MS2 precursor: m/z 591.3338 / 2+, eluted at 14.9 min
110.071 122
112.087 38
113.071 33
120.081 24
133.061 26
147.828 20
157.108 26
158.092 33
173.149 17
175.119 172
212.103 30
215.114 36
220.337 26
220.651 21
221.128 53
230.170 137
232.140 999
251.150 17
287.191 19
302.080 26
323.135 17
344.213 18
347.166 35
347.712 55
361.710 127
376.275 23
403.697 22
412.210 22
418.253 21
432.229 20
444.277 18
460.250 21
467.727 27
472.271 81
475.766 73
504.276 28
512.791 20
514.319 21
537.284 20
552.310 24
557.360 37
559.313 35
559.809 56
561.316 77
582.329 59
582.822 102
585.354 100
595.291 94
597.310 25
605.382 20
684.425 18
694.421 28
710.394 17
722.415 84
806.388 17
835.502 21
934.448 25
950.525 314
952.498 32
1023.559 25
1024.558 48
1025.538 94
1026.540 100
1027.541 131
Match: [TMT6plex]-GGQLHLDGR [0.99]
Elemental formula: C47[13C]4H85N16[15N]O15
Calculated mass: 1180.6516 Da
Explained intensity: 68%
Cleavages seen: 8 of 8
Measured neutral mass: 1180.653 Da
Residues the ladder does not order: none
Peak labels:
imm H	110.071
imm R-NH3	112.087
y1-H2O	157.108
y1-NH3	158.092
y1	175.119
y2-NH3	215.114
intact tag	230.170
y2	232.140
int. LH	251.150
b1	287.191
b2	344.213
y3	347.166
b5++	361.710
b6++	418.253
a3	444.277
y4	460.250
b3	472.271
b7++	475.766
b8++	504.276
a4	557.360
p-H2O++	582.329
p-NH3++	582.822
b4	585.354
y5	597.310
a5	694.421
y6	710.394
b5	722.415
b6	835.502
b7	950.525

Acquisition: Sample: Oceanidesulfovibrio marinus. Digestion enzyme: trypsin. These are HCD spectra acquired on Q Exactive Plus.